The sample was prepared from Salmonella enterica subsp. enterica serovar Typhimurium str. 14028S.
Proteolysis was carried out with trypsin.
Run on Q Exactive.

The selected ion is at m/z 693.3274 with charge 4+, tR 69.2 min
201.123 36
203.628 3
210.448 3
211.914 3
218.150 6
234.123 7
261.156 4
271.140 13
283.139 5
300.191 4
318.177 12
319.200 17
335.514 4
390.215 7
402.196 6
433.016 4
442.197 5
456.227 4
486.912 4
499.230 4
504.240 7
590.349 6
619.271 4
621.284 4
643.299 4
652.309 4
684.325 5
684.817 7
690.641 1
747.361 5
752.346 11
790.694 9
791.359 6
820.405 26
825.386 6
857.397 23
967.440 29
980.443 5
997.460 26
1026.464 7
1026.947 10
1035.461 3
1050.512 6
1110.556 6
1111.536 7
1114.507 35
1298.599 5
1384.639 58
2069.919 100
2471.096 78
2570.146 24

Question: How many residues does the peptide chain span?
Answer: 26 amino acid residues.

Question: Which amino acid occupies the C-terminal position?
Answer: Lysine, written K.

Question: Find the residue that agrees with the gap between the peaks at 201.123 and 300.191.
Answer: Taking the difference yields 99.068, in agreement with valine (V), residue mass 99.068.

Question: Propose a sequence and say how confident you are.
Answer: SIVTDGKPQTDNDTGMISYKDAN[Deamidated]GNK (strong)

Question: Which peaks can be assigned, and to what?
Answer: 261.156 y2 | 318.177 y3 | 504.240 y5 | 619.271 y6 | 747.361 y7 | 997.460 y9 | 499.230 y9(2+) | 1110.556 y10 | 621.284 y11(2+) | 1298.599 y12 | 2069.919 y19 | 1035.461 y19(2+) | 690.641 y19(3+) | 752.346 y21(3+) | 790.694 y22(3+) | 2471.096 y23 | 2570.146 y24 | 857.397 y24(3+) | 643.299 y24(4+) | 201.123 b2 | 300.191 b3 | 980.443 y9-17 | 1026.464 y19-18(2+) | 1026.947 y19-17(2+) | 402.196 int. TDGK